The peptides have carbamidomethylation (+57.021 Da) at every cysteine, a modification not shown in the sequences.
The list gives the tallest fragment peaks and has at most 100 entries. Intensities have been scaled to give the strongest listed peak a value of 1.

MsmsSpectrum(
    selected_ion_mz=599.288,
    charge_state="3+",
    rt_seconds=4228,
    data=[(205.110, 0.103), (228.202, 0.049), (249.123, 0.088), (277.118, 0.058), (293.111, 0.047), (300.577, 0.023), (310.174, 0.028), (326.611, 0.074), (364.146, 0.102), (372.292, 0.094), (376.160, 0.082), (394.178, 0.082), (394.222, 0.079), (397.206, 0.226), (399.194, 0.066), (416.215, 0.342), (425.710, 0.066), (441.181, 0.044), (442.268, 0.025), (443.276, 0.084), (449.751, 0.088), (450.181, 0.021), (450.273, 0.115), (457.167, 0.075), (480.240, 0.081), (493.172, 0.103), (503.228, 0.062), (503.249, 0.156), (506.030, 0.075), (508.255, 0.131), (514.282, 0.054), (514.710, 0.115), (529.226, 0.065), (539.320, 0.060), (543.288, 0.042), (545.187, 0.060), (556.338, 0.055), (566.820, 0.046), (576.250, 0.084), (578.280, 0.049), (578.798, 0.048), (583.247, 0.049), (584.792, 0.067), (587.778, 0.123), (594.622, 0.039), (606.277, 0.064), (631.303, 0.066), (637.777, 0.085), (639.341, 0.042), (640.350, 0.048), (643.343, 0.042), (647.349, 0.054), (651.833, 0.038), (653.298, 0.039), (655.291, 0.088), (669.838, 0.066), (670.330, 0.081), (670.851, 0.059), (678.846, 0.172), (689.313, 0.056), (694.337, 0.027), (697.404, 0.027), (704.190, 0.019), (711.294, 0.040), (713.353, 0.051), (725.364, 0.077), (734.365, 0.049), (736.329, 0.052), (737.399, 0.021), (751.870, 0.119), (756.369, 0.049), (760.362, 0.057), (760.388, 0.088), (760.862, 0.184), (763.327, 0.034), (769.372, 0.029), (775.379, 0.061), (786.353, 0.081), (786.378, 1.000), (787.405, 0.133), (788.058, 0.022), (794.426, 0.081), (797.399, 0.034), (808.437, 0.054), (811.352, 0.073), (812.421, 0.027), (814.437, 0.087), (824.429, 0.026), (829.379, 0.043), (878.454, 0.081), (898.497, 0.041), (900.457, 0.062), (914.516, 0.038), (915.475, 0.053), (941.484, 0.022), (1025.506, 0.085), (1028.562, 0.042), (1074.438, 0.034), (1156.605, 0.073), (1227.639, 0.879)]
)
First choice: EFYEAELKPWSPN[+0.9840]GK, probability 0.85
Monoisotopic mass: 1794.8465 Da
Explained intensity: 38%
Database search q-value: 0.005
Source protein: Carboxypeptidase Y (cpy1, O13849)
Location: 943-957
Organism: Schizosaccharomyces pombe
Labelled peaks: 249.123 = a2 | 277.118 = b2 | 399.194 = y4-NH3 | 416.215 = y4 | 442.268 = int. AELK | 503.249 = y5 | 514.282 = y9^2 | 578.798 = y10^2 | 669.838 = y12-H2O^2 | 670.330 = y12-NH3^2 | 678.846 = y12^2 | 751.870 = y13-NH3^2 | 760.388 = y13^2 | 786.378 = y7 | 1156.605 = y10 | 1227.639 = y11

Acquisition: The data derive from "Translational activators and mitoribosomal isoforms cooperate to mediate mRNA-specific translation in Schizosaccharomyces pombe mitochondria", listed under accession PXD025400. Sample organism: Schizosaccharomyces pombe 927. The sample: material: mitochondria; extract: anti-cMyc immunoprecipitate. Proteins were proteolysed with trypsin. The experiment used timsTOF Pro as its mass spectrometer.